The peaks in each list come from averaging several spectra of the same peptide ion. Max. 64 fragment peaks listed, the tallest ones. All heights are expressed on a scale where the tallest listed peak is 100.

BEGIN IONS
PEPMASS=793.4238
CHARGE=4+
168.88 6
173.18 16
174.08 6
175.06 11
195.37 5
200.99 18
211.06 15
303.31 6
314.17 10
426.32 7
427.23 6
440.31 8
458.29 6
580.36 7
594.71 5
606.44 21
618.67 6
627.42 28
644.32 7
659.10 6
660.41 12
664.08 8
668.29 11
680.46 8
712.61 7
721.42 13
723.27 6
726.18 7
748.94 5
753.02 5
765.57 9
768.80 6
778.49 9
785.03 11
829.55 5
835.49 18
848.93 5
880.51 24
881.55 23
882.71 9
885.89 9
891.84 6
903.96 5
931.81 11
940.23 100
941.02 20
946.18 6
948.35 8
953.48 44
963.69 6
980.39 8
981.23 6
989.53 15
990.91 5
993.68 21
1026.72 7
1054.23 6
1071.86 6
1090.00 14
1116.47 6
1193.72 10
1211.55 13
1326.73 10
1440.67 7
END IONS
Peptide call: SIIPPGTTLLAEVPLLDNN(deam)GKFNGQYELR (95%)
Calculated monoisotopic mass: 3169.6659 Da
Matched intensity: 54%
Bonds covered: 16 of 28
Protein: Membrane-bound lytic murein transglycosylase A (mltA, P0A935)
Protein's organism: Escherichia coli
Stretches of unproven order: S1-I2, P4-L9, G20-F22, G24-Q25, Y26-L28
Annotated peaks: a2 at 173.18, y1 at 175.06, b2 at 200.99, b3 at 314.17, y7++ at 440.31, y4 at 580.36, y15+++ at 594.71, y10++ at 606.44, y17+++ at 660.41, y11++ at 664.08, y6 at 765.57, y13++ at 778.49, b9 at 880.51, y16++ at 940.23, y26+++ at 953.48, b19++ or y17-H2O++ at 980.39, y17++ at 989.53, y27+++ at 990.91, b10 at 993.68, y18++ at 1054.23, y19++ at 1090.00, y10 at 1211.55, y11 at 1326.73, y12 at 1440.67

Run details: Derived from Escherichia coli. Fragmentation was carried out by HCD. The fragment scans are low resolution (about ±0.5 m/z).